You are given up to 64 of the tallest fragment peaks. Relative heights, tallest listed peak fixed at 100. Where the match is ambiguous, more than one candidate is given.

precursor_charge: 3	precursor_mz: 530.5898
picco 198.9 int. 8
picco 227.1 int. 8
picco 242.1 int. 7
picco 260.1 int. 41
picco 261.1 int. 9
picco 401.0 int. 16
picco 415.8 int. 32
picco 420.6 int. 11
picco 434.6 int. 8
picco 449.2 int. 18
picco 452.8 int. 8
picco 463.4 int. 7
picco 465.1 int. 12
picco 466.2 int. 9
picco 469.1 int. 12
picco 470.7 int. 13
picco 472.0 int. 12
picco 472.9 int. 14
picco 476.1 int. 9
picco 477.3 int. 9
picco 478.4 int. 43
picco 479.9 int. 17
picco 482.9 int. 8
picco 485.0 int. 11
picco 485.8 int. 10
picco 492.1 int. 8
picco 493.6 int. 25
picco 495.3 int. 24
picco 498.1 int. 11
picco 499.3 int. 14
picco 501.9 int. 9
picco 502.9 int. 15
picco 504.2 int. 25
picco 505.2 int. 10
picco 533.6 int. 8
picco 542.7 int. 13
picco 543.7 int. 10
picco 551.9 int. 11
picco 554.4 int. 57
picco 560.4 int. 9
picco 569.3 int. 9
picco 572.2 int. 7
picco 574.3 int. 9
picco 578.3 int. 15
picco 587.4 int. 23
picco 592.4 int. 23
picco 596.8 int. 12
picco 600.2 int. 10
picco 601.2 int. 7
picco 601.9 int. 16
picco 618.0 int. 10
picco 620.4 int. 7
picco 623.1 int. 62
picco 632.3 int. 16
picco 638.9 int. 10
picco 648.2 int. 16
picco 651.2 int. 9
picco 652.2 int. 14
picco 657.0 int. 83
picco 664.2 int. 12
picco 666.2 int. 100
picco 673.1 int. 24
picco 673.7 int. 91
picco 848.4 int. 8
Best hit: (+42.01)-DSTHGRFDGSVEIK
Match confidence: 80%
Precursor neutral mass: 1588.748 Da
Fragment ions:
| m/z | ion |
|---|---|
| 227.1 | b2-H2O |
| 260.1 | y2 |
| 415.8 | y11^3 |
| 465.1 | b4-H2O |
| 478.4 | y13^3 |
| 479.9 | b8^2 |
| 551.9 | b10^2 |
| 554.4 | y10^2 |
| 623.1 | y11^2 |
| 632.3 | y6 |
| 657.0 | b12-H2O^2 |
| 666.2 | b12^2 |
| 673.7 | y12^2 |

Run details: The sample was prepared from Schizosaccharomyces pombe OY26. Sample details: strain: oy26; material: whole cell lysate; extract: in-gel digest with AspN. The peptides result from digestion with Asp-N. Spectra from LTQ Orbitrap Elite, fragmentation method CID. Fragment m/z values are accurate only to about 0.5.